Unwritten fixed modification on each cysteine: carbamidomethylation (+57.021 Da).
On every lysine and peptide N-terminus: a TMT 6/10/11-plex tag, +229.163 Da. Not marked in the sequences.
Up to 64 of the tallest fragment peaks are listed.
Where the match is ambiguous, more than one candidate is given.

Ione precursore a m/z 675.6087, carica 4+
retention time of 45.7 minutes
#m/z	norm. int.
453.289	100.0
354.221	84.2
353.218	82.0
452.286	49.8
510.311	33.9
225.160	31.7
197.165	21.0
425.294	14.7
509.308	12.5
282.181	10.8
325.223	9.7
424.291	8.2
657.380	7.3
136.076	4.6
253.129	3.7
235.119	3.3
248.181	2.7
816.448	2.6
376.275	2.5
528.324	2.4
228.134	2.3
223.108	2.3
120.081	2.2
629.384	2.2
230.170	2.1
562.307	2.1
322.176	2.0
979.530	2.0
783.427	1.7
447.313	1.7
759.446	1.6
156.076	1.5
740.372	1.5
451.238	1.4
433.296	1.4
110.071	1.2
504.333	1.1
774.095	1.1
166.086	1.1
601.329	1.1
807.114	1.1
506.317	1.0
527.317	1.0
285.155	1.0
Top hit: EVLTSYGLQYDFIQDNHAK
Confidence in the match: 90%
Mods: only the fixed ones; Formula: C117[13C]8H189N27[15N]2O37; Monoisotopic mass: 2698.4008 Da; Intensity explained: 4%; Backbone bonds with an ion: 6 of 18; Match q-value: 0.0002; Species: Oceanidesulfovibrio marinus; Precursor neutral mass: 2698.406 Da; Residues the ladder does not order: E1-S5, Y6-G7, L8-Q9, Y10-D11, F12-H17
Fragment assignments:
110.071 → immonium H
120.081 → immonium F
136.076 → immonium Y
230.170 → tag ion
376.275 → y1+
447.313 → y2+
601.329 → y8++
740.372 → y10++
759.446 → b5+
979.530 → b7+

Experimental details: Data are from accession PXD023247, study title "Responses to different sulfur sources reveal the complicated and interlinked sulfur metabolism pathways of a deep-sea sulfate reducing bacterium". The sample is from Oceanidesulfovibrio marinus. The digest was prepared with trypsin. The peptide ions were fragmented by HCD; the mass spectrometer was Q Exactive Plus.